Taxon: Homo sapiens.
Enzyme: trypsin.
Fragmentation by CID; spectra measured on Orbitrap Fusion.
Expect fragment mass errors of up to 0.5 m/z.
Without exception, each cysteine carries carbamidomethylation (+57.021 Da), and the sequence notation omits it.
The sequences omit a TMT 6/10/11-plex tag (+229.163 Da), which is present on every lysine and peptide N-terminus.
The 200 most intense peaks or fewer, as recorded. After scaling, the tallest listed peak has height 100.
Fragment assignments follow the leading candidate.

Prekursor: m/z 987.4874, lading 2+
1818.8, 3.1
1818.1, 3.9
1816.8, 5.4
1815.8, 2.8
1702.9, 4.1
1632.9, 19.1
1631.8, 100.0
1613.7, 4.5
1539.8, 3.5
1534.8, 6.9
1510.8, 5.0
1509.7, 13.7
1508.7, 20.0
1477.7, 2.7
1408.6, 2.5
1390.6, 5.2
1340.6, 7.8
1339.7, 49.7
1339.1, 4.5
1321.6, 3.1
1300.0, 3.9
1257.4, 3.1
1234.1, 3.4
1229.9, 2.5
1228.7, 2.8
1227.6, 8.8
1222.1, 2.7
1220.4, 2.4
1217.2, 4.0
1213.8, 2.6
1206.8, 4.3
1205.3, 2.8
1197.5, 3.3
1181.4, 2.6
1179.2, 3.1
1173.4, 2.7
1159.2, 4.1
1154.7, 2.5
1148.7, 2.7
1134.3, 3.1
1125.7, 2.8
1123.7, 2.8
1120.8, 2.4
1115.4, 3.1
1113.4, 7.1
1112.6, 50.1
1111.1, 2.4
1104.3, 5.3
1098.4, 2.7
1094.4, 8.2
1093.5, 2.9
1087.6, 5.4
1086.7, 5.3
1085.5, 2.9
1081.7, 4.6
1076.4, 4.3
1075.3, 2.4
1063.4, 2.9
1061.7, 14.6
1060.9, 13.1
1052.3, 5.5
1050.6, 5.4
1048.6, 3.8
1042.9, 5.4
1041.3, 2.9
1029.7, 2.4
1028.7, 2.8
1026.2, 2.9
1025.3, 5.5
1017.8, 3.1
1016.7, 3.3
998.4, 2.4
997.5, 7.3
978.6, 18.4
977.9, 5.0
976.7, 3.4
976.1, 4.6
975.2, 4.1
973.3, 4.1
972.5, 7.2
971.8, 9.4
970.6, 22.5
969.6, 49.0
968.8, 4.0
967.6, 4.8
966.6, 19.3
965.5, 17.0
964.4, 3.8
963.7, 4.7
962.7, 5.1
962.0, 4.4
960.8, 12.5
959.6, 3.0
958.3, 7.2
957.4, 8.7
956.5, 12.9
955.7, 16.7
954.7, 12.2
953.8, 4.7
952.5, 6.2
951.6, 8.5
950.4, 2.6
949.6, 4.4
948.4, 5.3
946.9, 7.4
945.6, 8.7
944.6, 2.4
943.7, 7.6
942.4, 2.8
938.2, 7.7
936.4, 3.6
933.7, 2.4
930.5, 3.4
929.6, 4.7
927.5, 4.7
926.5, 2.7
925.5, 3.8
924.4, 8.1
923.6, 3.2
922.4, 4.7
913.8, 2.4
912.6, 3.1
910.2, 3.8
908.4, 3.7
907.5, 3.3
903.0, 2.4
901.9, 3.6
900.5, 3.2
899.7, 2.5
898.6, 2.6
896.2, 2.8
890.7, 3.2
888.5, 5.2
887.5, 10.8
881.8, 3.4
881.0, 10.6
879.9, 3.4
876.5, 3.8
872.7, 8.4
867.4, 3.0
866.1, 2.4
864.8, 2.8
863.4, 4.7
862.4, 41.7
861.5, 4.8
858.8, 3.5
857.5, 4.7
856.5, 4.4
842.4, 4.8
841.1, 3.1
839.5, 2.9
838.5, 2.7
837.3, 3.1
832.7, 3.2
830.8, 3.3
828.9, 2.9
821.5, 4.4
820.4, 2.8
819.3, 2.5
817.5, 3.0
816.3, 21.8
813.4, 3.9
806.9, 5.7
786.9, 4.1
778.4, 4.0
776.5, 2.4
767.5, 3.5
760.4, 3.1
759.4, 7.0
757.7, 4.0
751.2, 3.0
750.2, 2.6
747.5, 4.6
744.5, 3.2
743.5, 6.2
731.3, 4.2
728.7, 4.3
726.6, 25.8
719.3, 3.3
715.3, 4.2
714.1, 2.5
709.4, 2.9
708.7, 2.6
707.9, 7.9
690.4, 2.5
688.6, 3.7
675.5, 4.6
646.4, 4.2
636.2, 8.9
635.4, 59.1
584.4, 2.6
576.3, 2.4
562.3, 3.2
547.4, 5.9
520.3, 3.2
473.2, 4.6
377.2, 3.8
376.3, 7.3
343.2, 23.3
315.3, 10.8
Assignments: 1631.8 y15+ | 635.4 y5+ | 1112.6 y10+ | 1339.7 b11+ | 862.4 b6+ | 343.2 b1+ | 816.3 y15++ | 1632.9 y15+ 13C | 978.6 p-H2O++ | 315.3 a1+ | 636.2 y5+ 13C | 1227.6 y11+ | 924.4 y8+ | 1340.6 b11+ 13C | 1113.4 y10+ 13C | 1534.8 y14+ | 1050.6 b8+ | 863.4 b6+ 13C | 747.5 b5+ | 1613.7 y15-H2O+ | 1702.9 b14+ | 925.5 y8+ 13C | 1539.8 b13+ | 907.5 y8-NH3+ | 1321.6 b11-H2O+ | 1228.7 y11+ 13C | 1477.7 y13+ | 584.4 b4+ | 1408.6 b12-H2O+
Best match: LPGSYDSTSSDSLYPR, secure
Formula: C83[13C]4H133N20[15N]O31; Monoisotopic mass: 1972.9581 Da; Matched intensity: 35%; Organism: Homo sapiens; Order not fixed by the main ion series: S7-T8, S9-D11, S12-L13, P15-R16